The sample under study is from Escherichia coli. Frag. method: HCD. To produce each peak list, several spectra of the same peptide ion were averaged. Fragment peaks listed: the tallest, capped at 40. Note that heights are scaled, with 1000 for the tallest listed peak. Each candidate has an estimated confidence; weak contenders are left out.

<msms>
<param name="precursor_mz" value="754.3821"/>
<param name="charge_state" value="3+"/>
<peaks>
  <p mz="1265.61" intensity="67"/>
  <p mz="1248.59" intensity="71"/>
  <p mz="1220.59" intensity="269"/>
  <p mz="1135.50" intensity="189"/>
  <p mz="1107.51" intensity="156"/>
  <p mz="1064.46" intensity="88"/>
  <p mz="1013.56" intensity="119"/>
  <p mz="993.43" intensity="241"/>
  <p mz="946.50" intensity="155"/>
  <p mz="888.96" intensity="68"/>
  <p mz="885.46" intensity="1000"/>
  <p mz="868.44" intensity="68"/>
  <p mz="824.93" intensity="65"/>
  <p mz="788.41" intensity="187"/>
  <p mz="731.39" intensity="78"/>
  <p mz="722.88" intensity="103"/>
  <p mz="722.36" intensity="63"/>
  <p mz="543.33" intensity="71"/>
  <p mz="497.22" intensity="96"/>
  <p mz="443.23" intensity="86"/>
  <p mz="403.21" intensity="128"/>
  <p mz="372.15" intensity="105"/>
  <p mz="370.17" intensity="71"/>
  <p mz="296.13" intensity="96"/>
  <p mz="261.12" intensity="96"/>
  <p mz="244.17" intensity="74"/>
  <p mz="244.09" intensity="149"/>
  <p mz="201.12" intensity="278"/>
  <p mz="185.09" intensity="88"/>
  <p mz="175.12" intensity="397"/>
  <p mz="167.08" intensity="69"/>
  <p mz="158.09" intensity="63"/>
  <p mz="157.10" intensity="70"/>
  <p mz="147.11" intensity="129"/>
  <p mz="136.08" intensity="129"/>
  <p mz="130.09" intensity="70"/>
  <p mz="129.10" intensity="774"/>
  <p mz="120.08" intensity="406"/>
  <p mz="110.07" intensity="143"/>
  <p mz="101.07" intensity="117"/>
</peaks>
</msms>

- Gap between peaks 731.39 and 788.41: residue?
  The gap equals 57.02 and corresponds to glycine (G), which has a residue mass of 57.02.

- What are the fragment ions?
  175.12 -> y1 +R; 403.21 -> y3 +PM; 731.39 -> y6 +NTL; 788.41 -> y7 +G; 885.46 -> y8 +P; 443.23 -> y8++; 1013.56 -> y9 +K; 824.93 -> y16++; 888.96 -> y17++ +Q; 244.09 -> b3 +AGD; 372.15 -> b4 +Q; 993.43 -> b10; 1064.46 -> b11 +A; 1135.50 -> b12 +A; 1248.59 -> b13 +I; 158.09 -> y1-NH3; 868.44 -> y8-NH3; 101.07 -> a2; 1107.51 -> a12; 1220.59 -> a13; 129.10 -> int(GV-CO); 157.10 -> int(GV); 370.17 -> int(PGNT)

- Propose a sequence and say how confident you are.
    AGDQIQSGVDAAIKPGNTLPMR, carrying a sodium ion in place of a proton (+21.982 Da) at an undetermined site (very high, 99%)

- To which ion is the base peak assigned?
  The annotation at m/z 885.46 is y8, which stands for the last 8 residues (PGNTLPMR), charge 1+.